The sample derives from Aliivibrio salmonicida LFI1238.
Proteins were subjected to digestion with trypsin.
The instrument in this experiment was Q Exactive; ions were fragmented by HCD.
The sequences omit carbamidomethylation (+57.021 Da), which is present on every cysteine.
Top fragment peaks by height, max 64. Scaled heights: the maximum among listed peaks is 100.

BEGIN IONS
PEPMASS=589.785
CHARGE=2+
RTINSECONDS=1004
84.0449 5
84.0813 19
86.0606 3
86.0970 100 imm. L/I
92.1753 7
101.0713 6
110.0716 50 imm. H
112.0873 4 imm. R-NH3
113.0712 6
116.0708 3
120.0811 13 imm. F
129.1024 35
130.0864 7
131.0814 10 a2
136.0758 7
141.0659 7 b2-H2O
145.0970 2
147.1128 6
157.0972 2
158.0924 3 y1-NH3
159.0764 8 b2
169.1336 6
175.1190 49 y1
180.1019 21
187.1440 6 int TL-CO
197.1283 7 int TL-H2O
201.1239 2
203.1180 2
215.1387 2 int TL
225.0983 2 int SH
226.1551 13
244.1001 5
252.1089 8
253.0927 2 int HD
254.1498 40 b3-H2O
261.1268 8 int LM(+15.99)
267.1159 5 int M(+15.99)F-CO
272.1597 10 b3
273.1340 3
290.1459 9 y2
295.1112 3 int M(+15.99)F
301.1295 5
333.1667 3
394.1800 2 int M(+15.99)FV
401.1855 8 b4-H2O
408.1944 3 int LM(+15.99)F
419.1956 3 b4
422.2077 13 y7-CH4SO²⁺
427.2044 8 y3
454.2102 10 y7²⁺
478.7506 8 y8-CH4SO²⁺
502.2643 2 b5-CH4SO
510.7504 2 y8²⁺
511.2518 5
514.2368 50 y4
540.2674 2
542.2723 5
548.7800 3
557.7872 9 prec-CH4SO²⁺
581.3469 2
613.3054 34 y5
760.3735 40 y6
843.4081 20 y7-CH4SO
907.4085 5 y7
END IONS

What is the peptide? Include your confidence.
GTLM(+15.99)FVSHDR
Confidence: very strong